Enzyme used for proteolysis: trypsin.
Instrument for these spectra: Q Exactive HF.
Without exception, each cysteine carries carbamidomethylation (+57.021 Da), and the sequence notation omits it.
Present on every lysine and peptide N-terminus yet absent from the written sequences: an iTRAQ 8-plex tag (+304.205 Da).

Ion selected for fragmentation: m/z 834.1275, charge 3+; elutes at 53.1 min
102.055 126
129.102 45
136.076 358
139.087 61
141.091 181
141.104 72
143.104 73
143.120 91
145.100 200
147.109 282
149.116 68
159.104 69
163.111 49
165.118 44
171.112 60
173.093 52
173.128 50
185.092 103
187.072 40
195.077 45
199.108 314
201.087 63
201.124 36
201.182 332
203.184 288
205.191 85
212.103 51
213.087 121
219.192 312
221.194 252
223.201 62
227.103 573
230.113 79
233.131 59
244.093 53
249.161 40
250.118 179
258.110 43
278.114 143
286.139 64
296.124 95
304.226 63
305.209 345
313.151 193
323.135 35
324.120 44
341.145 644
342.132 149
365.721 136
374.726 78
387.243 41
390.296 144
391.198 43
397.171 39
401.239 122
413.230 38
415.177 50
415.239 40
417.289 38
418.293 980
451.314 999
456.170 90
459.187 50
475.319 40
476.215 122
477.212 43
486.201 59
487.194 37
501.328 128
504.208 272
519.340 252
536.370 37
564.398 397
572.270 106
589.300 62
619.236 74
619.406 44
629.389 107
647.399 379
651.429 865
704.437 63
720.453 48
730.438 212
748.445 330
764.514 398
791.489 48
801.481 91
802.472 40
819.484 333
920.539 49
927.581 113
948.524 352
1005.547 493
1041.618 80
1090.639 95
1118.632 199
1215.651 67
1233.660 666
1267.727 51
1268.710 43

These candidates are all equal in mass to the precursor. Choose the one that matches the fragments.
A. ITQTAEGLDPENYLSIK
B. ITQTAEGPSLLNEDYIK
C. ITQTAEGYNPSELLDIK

Choice A (ITQTAEGLDPENYLSIK). b and y ions with a match: 15 for A, 9 for B and 9 for C.

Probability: 0.99
Peaks accounted for:
451.31: y1
564.40: y2
651.43: y3
764.51: y4
927.58: y5
1041.62: y6
418.29: b1
519.34: b2
647.40: b3
748.45: b4
819.48: b5
948.52: b6
1005.55: b7
1118.63: b8
1233.66: b9
501.33: b2-H2O
629.39: b3-H2O
730.44: b4-H2O
1215.65: b9-H2O
390.30: a1
619.41: a3
720.45: a4
791.49: a5
1090.64: a8
171.11: GL internal
173.09: TA internal
173.13: LS-CO internal
185.09: DP-CO internal
187.07: EG internal
199.11: PE-CO internal
201.09: AE internal
201.12: LS internal
212.10: TQ-H2O internal
213.09: DP internal
227.10: PE internal
230.11: TQ internal
244.09: EN internal
250.12: NY-CO internal
278.11: NY internal
286.14: GLD internal
323.14: PEN-H2O internal
341.15: PEN internal
391.20: NYL internal
415.18: EGLD internal
456.17: DPEN internal
504.21: PENY internal
102.06: Imm-E
136.08: Imm-Y
305.21: intact tag